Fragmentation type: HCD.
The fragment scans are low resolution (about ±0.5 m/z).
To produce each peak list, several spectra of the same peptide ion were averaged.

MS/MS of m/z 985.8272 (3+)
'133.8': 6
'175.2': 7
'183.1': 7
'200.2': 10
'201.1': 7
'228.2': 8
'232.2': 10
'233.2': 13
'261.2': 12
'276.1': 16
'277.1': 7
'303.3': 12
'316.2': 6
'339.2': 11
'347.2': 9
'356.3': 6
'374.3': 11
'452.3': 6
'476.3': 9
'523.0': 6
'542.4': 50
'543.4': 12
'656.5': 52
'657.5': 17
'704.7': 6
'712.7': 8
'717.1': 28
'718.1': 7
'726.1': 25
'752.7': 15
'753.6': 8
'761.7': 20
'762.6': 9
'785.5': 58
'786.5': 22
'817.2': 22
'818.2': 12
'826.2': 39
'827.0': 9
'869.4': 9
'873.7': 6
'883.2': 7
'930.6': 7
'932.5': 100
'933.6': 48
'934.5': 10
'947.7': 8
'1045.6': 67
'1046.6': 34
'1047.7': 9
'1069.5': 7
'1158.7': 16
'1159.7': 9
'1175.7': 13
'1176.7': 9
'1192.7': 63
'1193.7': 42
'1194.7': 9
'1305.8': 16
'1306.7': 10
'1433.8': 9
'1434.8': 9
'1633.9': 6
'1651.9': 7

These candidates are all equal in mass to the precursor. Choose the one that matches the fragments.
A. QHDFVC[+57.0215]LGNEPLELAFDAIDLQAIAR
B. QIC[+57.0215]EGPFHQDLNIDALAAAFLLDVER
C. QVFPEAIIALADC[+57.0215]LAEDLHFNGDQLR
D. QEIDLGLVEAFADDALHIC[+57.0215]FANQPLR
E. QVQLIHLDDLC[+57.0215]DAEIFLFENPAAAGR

(E)
The b and y ions that match come to 5 for A, 3 for B, 3 for C, 2 for D and 22 for E.

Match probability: 0.99
Annotation: y1 175.2 | a2 200.2 | b2 228.2 | y2 232.2 | y3 303.3 | b3-NH3 339.2 | y4 374.3 | b4-NH3 452.3 | y6 542.4 | y6 isotope 543.4 | y7 656.5 | y7 isotope 657.5 | b12 2+ 726.1 | b13-H2O 2+ 752.7 | b13 2+ 761.7 | y8 785.5 | y8 isotope 786.5 | b14-H2O 2+ 817.2 | b14 2+ 826.2 | b15-H2O 2+ 873.7 | b8-NH3 930.6 | y9 932.5 | y9 isotope 933.6 | y10 1045.6 | y10 isotope 1046.6 | b10-NH3 1158.7 | b10-NH3 isotope 1159.7 | b10 1175.7 | b10 isotope 1176.7 | y11 1192.7 | y11 isotope 1193.7 | y12 1305.8 | y12 isotope 1306.7 | b12-NH3 1433.8 | b14-NH3 1633.9